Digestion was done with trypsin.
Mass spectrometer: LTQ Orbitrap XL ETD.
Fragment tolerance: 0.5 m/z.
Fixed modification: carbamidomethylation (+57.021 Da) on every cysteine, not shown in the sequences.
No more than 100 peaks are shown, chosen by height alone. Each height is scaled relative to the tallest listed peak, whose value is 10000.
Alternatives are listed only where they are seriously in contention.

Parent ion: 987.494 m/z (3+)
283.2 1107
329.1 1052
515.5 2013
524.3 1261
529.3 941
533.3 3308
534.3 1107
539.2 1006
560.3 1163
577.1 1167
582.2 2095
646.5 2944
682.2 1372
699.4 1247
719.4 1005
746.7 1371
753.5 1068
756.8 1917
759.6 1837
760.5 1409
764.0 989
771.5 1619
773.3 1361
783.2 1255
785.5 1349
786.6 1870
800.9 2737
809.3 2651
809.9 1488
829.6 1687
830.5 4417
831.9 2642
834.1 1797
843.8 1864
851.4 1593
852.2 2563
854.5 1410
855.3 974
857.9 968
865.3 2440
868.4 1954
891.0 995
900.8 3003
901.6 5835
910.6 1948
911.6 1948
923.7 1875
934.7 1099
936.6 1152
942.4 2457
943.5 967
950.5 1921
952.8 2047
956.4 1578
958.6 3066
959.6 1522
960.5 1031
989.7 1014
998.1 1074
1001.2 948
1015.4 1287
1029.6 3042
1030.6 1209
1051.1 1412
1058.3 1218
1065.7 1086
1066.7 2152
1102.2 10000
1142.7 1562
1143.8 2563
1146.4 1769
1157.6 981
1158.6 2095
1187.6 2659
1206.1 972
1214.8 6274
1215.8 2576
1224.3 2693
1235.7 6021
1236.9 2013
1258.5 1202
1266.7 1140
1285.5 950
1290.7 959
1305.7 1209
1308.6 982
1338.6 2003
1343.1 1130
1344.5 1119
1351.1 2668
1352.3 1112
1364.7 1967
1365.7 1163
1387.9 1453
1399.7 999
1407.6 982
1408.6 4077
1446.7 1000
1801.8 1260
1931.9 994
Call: EVASQAN[+0.9840]DQAGDGTTTATVLAQAIISEGLK [0.50] or EVASQ[+0.9840]ANDQAGDGTTTATVLAQAIISEGLK [0.10] or EVASQANDQ[+0.9840]AGDGTTTATVLAQAIISEGLK [0.05] or anything else [0.35]
Peak labels (best match): y10²⁺ or b5 = 515.5 | y5 = 533.3 | y5+i = 534.3 | y6 = 646.5 | y7 = 759.6 | b17-H2O²⁺ = 800.9 | b17²⁺ = 809.9 | y8 = 830.5 | b18-H2O²⁺ = 851.4 | b19-H2O²⁺ = 900.8 | y9 = 958.6 | y9+i = 959.6 | b10 = 1015.4 | y10 = 1029.6 | y10+i = 1030.6 | y11 = 1142.7 | b12 = 1187.6 | b25²⁺ = 1214.8 | b26²⁺ = 1258.5 | b28²⁺ = 1351.1 | b15 = 1446.7 | b20 = 1931.9